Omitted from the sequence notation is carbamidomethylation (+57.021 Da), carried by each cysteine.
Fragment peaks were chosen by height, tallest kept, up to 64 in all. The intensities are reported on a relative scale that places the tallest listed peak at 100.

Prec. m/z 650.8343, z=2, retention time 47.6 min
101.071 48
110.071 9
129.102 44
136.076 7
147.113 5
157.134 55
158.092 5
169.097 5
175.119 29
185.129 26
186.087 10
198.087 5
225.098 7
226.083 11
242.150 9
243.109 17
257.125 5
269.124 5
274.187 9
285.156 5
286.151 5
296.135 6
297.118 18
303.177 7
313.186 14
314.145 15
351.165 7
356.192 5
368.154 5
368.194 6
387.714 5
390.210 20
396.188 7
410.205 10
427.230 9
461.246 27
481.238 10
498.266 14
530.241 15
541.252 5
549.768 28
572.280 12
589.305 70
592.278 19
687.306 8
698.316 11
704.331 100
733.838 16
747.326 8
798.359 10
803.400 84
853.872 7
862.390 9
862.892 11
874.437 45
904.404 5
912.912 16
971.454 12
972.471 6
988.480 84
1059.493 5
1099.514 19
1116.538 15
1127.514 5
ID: ALQNAVDQASQR
Confidence: 99%
Alternatives: n/a
Elemental formula: C52H89N19O20; Error: +0.7 ppm; Bond coverage: 10 of 11; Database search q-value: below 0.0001; Protein match: Tropomyosin (DPMN_114642, A0A9D4QRY0); Protein positions: 206-217; Observed mass: 1299.654 Da
Labelled peaks: 101.071 [immonium Q], 157.134 [a2], 158.092 [y1-17], 175.119 [y1], 185.129 [b2], 186.087 [int. NA], 242.150 [int. LQ], 243.109 [int. QN], 285.156 [int. NAV], 286.151 [y2-17], 303.177 [y2], 313.186 [b3], 314.145 [int. QNA], 356.192 [int. LQN], 390.210 [y3], 410.205 [b4-17], 427.230 [b4], 461.246 [y4], 481.238 [b5-17], 498.266 [b5], 549.768 [y10-18(2+)], 572.280 [y5-17], 589.305 [y5], 687.306 [y6-17], 704.331 [y6], 803.400 [y7], 874.437 [y8], 971.454 [y9-17], 988.480 [y9], 1099.514 [y10-17], 1116.538 [y10]

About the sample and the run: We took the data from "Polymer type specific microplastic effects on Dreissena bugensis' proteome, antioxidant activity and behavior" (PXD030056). Organism: Dreissena rostriformis bugensis. Recorded for this sample: material: digestive gland. Protease for the digest: trypsin. MS used: Q Exactive HF-X.